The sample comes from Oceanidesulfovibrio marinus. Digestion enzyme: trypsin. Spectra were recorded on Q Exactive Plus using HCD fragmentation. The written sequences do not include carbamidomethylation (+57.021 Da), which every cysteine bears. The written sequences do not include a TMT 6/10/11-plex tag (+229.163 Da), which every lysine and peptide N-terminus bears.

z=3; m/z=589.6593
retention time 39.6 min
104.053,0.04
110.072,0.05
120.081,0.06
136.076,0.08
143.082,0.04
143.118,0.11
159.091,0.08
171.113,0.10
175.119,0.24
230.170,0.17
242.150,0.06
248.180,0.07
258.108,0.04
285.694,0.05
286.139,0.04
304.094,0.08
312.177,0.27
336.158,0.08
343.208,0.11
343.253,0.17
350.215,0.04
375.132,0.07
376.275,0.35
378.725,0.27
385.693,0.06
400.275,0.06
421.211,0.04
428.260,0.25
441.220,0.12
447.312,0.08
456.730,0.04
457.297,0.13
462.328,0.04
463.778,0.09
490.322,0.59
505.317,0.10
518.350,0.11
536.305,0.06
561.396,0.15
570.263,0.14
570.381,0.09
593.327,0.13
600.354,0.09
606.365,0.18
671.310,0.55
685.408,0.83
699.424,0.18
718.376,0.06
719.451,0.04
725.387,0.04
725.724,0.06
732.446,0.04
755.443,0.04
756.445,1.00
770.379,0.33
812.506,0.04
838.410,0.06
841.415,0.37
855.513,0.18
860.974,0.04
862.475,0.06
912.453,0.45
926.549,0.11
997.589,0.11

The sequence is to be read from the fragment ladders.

Precursor: m/z 589.6593; charge: 3+; neutral mass: 1765.956 Da.

y series, C-terminal residue first, counted from water plus a proton (19.018):
y1 175.119: +156.101 = R
y2 312.177: +137.058 = H
y3 441.220: +129.043 = E
y4 570.263: +129.043 = E
y5 671.310: +101.047 = T
y6 770.379: +99.069 = V
y7 841.415: +71.036 = A
y8 912.453: +71.038 = A
The last y ion falls 854.51 short of MH+, which corresponds to an unassigned stretch

The b ions, taken from the N-terminus, build up from a proton (1.007):
b2 400.275: +399.268 = a gap that fits A + V, or G + L/I, after taking off the terminal +229.16 (order open)
b3 457.297: +57.022 = G
b4 570.381: +113.084 = L/I
b5 685.408: +115.027 = D
b6 756.445: +71.037 = A
b7 855.513: +99.068 = V
b8 926.549: +71.036 = A
b9 997.589: +71.040 = A

What the steps support is [399.268 Da]GLDAVAAVTEEHR; they leave the rest open. L is written for L/I.

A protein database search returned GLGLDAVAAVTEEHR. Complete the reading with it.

399.268: (+229.16)-GL, 399.268 by calculation
Whole peptide: calculated 1765.953 Da, measured 1765.956.

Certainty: 99%
Peaks accounted for:
175.12	y1+ +R
312.18	y2+ +H
441.22	y3+ +E
570.26	y4+ +E
671.31	y5+ +T
336.16	y5++
770.38	y6+ +V
385.69	y6++
841.42	y7+ +A
421.21	y7++
912.45	y8+ +A
456.73	y8++
400.28	b2+ +GL
457.30	b3+ +G
570.38	b4+ +L
685.41	b5+ +D
756.45	b6+ +A
855.51	b7+ +V
926.55	b8+ +A
997.59	b9+ +A
143.08	int(AA)
143.12	int(LG-CO)
171.11	int(LG)
242.15	int(AVA)
286.14	int(GLD)
110.07	immonium H
230.17	cleaved tag